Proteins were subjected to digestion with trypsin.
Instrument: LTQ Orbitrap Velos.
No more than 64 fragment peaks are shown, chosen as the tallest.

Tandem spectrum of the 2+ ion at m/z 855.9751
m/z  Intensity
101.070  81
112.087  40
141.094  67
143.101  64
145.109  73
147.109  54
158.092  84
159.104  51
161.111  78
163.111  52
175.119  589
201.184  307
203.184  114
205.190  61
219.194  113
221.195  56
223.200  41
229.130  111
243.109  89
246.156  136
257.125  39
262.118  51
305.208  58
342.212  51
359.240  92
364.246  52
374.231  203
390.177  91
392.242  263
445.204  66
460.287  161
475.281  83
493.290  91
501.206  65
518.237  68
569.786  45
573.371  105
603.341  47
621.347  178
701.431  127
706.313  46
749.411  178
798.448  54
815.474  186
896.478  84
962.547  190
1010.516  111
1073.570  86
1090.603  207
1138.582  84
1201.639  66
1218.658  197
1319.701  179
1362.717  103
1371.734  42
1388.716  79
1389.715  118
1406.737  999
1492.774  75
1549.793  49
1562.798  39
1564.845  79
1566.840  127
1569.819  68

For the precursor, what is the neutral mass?
The neutral mass is 1709.936 Da, from (m/z − 1.00728) × 2.

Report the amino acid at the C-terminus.
R, arginine.

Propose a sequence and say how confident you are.
[iTRAQ8plex]-STQQFNQLTLAR
ID confidence: 99%
Alternative assignments: -

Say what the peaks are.
* 175.119 = y1
* 392.242 = b1
* 1090.603 = y9
* 1218.658 = y10
* 962.547 = y8
* 815.474 = y7
* 1319.701 = y11
* 749.411 = b4
* 621.347 = b3
* 460.287 = y4
* 246.156 = y2
* 701.431 = y6
* 1010.516 = b6
* 229.130 = y2-NH3
* 573.371 = y5
* 359.240 = y3
* 493.290 = b2
* 390.177 = QFN internal
* 243.109 = NQ internal
* 1073.570 = y9-NH3
* 1138.582 = b7
* 158.092 = y1-NH3
* 896.478 = b5
* 475.281 = b2-H2O
* 101.070 = imm Q
* 518.237 = QQFN internal
* 1201.639 = y10-NH3
* 798.448 = y7-NH3
* 364.246 = a1
* 262.118 = FN internal
* 342.212 = y3-NH3
* 603.341 = b3-H2O
* 112.087 = imm R-NH3
* 257.125 = QQ internal